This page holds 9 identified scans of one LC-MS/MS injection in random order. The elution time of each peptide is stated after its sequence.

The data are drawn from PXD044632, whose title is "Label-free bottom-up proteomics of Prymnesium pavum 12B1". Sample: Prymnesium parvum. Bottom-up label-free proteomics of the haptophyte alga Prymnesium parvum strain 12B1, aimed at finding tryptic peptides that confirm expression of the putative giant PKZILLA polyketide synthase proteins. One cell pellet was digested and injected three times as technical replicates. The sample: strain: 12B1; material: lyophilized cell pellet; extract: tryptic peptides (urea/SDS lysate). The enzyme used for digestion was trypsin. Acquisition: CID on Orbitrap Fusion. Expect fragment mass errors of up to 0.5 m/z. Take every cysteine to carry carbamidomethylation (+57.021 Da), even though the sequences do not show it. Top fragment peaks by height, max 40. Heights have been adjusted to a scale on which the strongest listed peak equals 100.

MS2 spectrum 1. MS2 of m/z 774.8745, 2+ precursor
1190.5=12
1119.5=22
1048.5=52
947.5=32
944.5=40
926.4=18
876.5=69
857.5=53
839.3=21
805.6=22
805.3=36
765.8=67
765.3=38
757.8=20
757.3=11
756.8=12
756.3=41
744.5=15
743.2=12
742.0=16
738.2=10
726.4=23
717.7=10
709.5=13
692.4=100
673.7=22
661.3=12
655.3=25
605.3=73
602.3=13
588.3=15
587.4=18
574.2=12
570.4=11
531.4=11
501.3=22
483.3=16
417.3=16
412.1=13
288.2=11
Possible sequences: {"TDAAAATAALSDESVR": 0.99}
Assignments:
- 288.2: b3
- 412.1: b5-H2O
- 483.3: b6-H2O
- 501.3: b6
- 574.2: a7
- 602.3: b7
- 605.3: y5
- 655.3: b8-H2O
- 692.4: y6
- 726.4: b9-H2O
- 744.5: b9
- 765.8: prec-H2O^2+
- 805.3: y7
- 839.3: b10-H2O
- 857.5: b10
- 876.5: y8
- 926.4: b11-H2O
- 944.5: b11
- 947.5: y9
- 1048.5: y10
- 1119.5: y11
- 1190.5: y12
tR = 65.1 min

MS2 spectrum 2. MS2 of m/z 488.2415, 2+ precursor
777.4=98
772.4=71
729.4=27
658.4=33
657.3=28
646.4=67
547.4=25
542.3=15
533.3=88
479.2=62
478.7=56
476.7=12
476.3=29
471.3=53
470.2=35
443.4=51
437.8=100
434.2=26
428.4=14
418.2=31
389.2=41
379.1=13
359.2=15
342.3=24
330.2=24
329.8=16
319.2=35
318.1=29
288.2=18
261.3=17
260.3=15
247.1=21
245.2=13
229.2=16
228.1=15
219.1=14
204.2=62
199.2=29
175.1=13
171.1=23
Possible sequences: {"TPMLVDDGK": 0.99}
Assignments:
- 171.1: a2
- 199.2: b2
- 204.2: y2
- 319.2: y3
- 330.2: b3
- 389.2: y7^2+
- 434.2: y4
- 437.8: y8^2+
- 443.4: b4
- 479.2: prec-H2O^2+
- 533.3: y5
- 542.3: b5
- 646.4: y6
- 657.3: b6
- 772.4: b7
- 777.4: y7
tR = 41.5 min

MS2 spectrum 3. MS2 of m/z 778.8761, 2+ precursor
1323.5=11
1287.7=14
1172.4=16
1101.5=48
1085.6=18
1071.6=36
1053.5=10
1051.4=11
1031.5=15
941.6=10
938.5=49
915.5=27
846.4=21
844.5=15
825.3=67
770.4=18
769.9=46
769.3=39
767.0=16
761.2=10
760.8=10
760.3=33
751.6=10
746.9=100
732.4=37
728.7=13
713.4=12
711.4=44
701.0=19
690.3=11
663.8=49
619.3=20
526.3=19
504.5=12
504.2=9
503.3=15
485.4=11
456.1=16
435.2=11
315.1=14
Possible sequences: {"GVIDAYINGQYESK": 0.99}
Assignments:
- 456.1: b5
- 526.3: y4
- 619.3: b6
- 701.0: y12^2+
- 711.4: y6
- 732.4: b7
- 769.9: prec-H2O^2+
- 825.3: y7
- 846.4: b8
- 938.5: y8
- 1031.5: b10
- 1101.5: y9
- 1172.4: y10
- 1323.5: b12
tR = 83.2 min

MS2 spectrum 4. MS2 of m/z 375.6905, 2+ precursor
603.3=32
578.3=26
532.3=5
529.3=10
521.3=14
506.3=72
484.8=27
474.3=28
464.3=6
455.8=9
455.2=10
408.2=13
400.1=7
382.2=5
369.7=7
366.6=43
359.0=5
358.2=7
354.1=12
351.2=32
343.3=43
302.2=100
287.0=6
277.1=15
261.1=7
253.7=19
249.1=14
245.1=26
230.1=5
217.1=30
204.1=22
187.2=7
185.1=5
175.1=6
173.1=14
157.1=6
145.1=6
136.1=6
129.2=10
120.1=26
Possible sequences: {"DGGGLFGK": 0.99}
Assignments:
- 120.1: immonium F
- 129.2: y1-H2O
- 145.1: a2
- 173.1: b2
- 187.2: y2-NH3
- 204.1: y2
- 230.1: b3
- 261.1: y5^2+
- 287.0: b4
- 351.2: y3
- 366.6: prec-H2O^2+
- 382.2: b5-H2O
- 400.1: b5
- 464.3: y4
- 521.3: y5
- 529.3: b6-H2O
- 578.3: y6
tR = 46.4 min

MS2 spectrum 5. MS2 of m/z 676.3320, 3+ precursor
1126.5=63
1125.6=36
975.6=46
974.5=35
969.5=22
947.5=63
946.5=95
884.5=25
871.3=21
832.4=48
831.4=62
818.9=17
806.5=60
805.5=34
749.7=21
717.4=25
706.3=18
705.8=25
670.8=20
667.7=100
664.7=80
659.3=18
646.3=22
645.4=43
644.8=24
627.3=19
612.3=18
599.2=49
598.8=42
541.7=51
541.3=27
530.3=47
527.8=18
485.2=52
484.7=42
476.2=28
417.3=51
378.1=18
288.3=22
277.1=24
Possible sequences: {"SNHAAGGPLYLDGEDLELR": 0.99}
Assignments:
- 288.3: y2
- 417.3: y3
- 476.2: b10-NH3^2+ or b10-H2O^2+
- 485.2: b10^2+
- 530.3: y4
- 541.7: b11^2+
- 599.2: b12^2+
- 627.3: b13^2+
- 645.4: y5
- 646.3: y5 M+1
- 670.8: prec-H2O^3+
- 749.7: b15^2+
- 805.5: b9
- 831.4: y7
- 946.5: y8
- 947.5: y8 M+1
tR = 86.8 min

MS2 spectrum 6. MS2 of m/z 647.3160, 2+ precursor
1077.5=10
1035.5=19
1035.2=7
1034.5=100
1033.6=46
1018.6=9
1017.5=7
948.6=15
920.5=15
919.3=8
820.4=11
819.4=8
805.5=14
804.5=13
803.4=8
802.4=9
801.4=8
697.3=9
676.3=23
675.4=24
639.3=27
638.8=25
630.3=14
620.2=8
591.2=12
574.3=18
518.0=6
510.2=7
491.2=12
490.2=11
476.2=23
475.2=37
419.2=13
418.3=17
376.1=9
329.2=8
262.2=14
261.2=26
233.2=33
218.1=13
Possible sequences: {"IFNDETVGAEAK": 0.99}
Assignments:
- 218.1: y2
- 233.2: a2
- 261.2: b2
- 418.3: y4
- 475.2: y5
- 490.2: b4
- 574.3: y6
- 591.2: a5 or y11^2+
- 675.4: y7
- 801.4: b7-H2O
- 802.4: b7-NH3
- 804.5: y8
- 819.4: b7
- 919.3: y9
- 1033.6: y10
tR = 51.8 min

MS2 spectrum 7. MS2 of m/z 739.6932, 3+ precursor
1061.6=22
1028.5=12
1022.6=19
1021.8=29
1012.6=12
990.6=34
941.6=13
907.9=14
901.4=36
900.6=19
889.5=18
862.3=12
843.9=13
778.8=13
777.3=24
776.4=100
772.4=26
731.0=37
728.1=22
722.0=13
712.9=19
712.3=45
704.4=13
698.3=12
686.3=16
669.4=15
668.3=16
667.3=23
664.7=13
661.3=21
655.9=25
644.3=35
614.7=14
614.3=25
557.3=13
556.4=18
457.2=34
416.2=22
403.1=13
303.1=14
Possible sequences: {"AAMEQLQQQQATIDNMLQR": 0.99}
Assignments:
- 403.1: b4
- 416.2: y3
- 614.3: b11^2+
- 644.3: b6
- 655.9: b12-H2O^2+
- 661.3: y5
- 664.7: b12^2+
- 712.3: b13-H2O^2+
- 772.4: b7
- 776.4: y6
- 777.3: y6 M+1
- 843.9: y14^2+
- 889.5: y7
- 900.6: b8
- 901.4: b16^2+
- 907.9: y15^2+
- 990.6: y8
- 1028.5: b9
- 1061.6: y9
tR = 98.9 min

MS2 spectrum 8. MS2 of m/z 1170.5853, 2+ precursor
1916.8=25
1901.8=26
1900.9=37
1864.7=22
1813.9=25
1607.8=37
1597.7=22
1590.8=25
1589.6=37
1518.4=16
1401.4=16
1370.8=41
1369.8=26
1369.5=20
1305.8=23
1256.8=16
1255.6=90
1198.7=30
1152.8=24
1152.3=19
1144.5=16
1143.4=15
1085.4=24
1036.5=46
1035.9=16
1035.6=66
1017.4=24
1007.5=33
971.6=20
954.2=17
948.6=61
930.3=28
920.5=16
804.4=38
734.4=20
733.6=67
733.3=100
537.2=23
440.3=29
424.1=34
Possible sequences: {"INVLSTDDINGYSGSAPVLYNK": 0.99}
Assignments:
- 424.1: y3
- 440.3: b4
- 537.2: y4
- 733.3: y6
- 804.4: y7
- 948.6: y9
- 954.2: b9-NH3
- 971.6: b9
- 1007.5: y19^2+
- 1017.4: y10-H2O
- 1035.6: y10
- 1085.4: b10
- 1198.7: y11
- 1255.6: y12
- 1256.8: y12 M+1
- 1305.8: b12
- 1369.8: y13
- 1589.6: b16-H2O
- 1597.7: y15
- 1607.8: b16
- 1813.9: y17
- 1900.9: y18
- 1901.8: y18 M+1
- 1916.8: b19
tR = 95.9 min

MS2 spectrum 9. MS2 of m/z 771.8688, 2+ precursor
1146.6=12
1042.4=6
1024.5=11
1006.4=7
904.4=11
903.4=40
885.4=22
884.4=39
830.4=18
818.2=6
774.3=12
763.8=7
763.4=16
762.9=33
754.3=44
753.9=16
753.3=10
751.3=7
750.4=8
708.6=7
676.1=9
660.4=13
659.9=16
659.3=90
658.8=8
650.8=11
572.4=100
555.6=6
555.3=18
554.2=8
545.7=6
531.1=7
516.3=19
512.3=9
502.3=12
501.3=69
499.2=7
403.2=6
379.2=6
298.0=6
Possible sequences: {"(-17.03)-QLTADKEDGTPGATR": 0.99}
Assignments:
- 379.2: b4-H2O
- 501.3: y5
- 502.3: y5 M+1
- 512.3: b5
- 516.3: y10^2+
- 650.8: y13-H2O^2+
- 659.3: y7
- 659.9: y13^2+
- 762.9: prec-H2O^2+
- 774.3: y8
- 884.4: b8
- 903.4: y9
- 904.4: y9 M+1
- 1024.5: b10-H2O
- 1042.4: b10
- 1146.6: y11
tR = 42.5 min